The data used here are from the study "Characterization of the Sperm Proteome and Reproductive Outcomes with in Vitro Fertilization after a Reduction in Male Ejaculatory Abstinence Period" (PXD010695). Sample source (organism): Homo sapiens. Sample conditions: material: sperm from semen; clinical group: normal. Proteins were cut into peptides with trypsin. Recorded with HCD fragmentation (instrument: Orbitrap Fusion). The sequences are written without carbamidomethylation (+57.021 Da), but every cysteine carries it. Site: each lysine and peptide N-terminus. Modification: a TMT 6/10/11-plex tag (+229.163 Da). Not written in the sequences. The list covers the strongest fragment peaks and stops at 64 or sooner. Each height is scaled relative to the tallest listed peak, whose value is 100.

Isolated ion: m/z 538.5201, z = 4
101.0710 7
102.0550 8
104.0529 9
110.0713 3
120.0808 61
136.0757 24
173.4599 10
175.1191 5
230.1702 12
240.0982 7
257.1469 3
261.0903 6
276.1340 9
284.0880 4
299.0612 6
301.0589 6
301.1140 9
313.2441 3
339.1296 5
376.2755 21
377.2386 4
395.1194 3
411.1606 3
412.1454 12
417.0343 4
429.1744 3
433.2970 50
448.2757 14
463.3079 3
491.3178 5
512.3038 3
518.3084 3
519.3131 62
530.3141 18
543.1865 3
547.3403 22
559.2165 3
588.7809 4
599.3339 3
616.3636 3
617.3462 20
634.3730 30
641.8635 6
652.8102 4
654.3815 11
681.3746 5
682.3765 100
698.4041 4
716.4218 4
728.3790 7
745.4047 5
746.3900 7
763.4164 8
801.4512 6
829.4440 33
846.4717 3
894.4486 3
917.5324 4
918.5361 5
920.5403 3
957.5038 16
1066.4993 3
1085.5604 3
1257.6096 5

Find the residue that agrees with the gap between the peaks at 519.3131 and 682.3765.
A residue mass of 163.0633, that of tyrosine (Y), matches the observed gap of 163.0634.

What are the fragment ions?
y1 +K: 376.2755
y2 +G: 433.2970
y3 +N: 547.3403
y4 +S: 634.3730
y5 +E: 763.4164
y6 +M: 894.4486
y8 +GD: 1066.4993
b1 +F: 377.2386
b2 +A: 448.2757
b3 +A: 519.3131
b4 +Y: 682.3765
b5 +F: 829.4440
b6 +Q: 957.5038
b7 +Q: 1085.5604
b9 +GD: 1257.6096
y3-NH3: 530.3141
y4-H2O: 616.3636
y4-NH3: 617.3462
y5-H2O: 745.4047
y5-NH3: 746.3900
y9-H2O 2+: 588.7809
y10-H2O 2+: 652.8102
a3: 491.3178
a4: 654.3815
a5: 801.4512
ME internal: 261.0903
FQ internal: 276.1340
QGD internal: 301.1140
QQGD internal: 429.1744
imm Q: 101.0710
imm E: 102.0550
imm M: 104.0529
imm F: 120.0808
imm Y: 136.0757
cleaved tag: 230.1702

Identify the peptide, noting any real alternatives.
FAAYFQQGDMESNGK, probability 99%

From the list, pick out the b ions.
b1, b2, b3, b4, b5, b6, b7 and b9.